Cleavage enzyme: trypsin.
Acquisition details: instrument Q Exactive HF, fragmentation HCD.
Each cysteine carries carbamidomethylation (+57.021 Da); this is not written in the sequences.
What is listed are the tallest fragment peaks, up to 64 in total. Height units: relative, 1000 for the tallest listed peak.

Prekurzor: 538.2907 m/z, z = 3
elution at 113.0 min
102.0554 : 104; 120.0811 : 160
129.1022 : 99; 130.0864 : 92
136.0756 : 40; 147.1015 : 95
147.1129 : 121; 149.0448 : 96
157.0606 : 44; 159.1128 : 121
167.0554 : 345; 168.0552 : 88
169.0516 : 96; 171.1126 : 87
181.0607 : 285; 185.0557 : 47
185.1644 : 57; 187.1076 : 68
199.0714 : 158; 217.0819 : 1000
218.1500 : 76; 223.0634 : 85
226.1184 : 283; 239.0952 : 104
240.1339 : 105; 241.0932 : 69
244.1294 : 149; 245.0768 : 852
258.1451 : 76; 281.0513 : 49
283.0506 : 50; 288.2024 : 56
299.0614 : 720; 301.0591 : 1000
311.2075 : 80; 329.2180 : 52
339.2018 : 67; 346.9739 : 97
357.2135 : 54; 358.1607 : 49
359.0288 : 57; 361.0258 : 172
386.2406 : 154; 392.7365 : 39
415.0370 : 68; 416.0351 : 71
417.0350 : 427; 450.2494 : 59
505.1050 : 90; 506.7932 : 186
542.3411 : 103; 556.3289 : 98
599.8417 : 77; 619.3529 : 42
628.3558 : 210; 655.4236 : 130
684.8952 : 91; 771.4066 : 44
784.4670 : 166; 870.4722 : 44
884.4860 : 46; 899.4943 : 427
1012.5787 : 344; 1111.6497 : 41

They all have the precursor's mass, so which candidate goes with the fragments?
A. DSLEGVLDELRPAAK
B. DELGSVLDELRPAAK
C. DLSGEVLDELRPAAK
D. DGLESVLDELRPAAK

B, DELGSVLDELRPAAK. Totals of matched b and y ions: 13 for A, 18 for B, 13 for C and 14 for D.

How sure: 99%
Peak labels: y1 at 147.11, y2 at 218.15, y4 at 386.24, y5 at 542.34, y6 at 655.42, y7 at 784.47, y7++ at 392.74, y8 at 899.49, y8++ at 450.25, y9 at 1012.58, y9++ at 506.79, y10 at 1111.65, y10++ at 556.33, y11++ at 599.84, y12++ at 628.36, y13++ at 684.90, b2 at 245.08, b3 at 358.16, y1-H2O at 129.10, y1-NH3 at 130.09, y12-H2O++ at 619.35, a2 at 217.08, internal SV-CO at 159.11, internal LG at 171.11, internal SV at 187.11, internal GSV-H2O at 226.12, internal PAA at 240.13, internal GSV at 244.13, internal LGS at 258.15, internal LGSV at 357.21, imm(E) at 102.06